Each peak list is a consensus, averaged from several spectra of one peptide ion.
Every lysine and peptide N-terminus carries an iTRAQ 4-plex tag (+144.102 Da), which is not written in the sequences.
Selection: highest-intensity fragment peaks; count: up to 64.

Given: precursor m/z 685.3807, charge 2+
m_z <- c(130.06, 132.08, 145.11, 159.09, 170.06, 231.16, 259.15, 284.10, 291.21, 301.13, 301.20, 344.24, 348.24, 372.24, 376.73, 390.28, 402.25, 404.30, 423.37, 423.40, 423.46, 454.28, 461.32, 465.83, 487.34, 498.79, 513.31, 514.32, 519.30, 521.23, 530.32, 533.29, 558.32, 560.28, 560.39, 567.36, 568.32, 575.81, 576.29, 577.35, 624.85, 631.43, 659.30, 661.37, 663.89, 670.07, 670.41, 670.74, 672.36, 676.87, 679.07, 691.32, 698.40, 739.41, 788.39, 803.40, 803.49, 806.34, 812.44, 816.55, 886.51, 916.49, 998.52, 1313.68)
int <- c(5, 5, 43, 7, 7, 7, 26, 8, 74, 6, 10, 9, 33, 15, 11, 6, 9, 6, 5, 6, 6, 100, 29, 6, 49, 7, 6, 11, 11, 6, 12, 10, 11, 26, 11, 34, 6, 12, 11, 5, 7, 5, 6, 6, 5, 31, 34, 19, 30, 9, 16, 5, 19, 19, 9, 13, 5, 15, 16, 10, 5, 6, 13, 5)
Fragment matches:
145.11  cleaved tag
159.09  immonium W
231.16  a1
259.15  b1
291.21  y1
301.13  internal-WN
344.24  a2
372.24  b2
454.28  y2
530.32  a3
558.32  b3
567.36  y3
672.36  b4
676.87  prec-NH3++
698.40  y4
803.40  b5
812.44  y5
916.49  b6
998.52  y6
Best match: NIWNMIYK - 99%
Calculated monoisotopic mass: 1368.7468 Da
Explained intensity: 46%
Cleavages seen: 7 of 7
Residues the ladder does not order: none

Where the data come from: The sample analysed here came from Plasmodium falciparum. Fragmentation by HCD.